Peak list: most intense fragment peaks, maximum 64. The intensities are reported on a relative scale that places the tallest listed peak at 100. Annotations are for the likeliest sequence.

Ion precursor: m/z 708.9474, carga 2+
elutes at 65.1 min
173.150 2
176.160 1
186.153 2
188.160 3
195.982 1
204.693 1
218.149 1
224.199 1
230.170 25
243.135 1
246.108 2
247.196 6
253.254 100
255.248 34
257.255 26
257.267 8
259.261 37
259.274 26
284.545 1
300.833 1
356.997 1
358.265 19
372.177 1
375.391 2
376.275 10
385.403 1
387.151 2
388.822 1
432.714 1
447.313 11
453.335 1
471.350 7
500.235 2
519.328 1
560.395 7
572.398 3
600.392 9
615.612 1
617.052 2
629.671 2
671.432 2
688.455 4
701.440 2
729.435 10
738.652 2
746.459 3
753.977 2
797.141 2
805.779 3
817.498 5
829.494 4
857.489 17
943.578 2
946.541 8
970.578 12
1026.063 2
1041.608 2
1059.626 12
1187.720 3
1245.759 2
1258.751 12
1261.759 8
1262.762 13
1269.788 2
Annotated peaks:
376.28 → y1
447.31 → y2
560.40 → y3
688.46 → y4
817.50 → y5
946.54 → y6
1059.63 → y7
471.35 → b2
600.39 → b3
729.44 → b4
857.49 → b5
970.58 → b6
1041.61 → b7
358.27 → y1-H2O
671.43 → y4-NH3
453.34 → b2-H2O
572.40 → a3
701.44 → a4
829.49 → a5
372.18 → internal LEE
387.15 → internal EEQ
500.24 → internal LEEQ
230.17 → tag ion
Leading candidate: K(+229.16)LEEQIAK(+229.16) (85%); or (+229.16)-KLEEQIAK(+229.16) (10%)
Too few site-determining ions to place the modification firmly.
Mods: a TMT 6/10/11-plex tag on K1 and a TMT 6/10/11-plex tag on K8 | Molecular formula: C58[13C]8H115N13[15N]2O18 | Monoisotopic mass: 1415.8754 Da | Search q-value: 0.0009 | Protein match: Superoxide dismutase, Cu-Zn family (MGAL_10B006249, A0A8B6H5V4) | Residues: 57-64 | Observed mass: 1415.880 Da | Order not fixed by the main ion series: none

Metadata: The origin of the sample is Mytilus galloprovincialis. The proteins were cleaved with trypsin. Which instrument? LTQ Orbitrap Elite.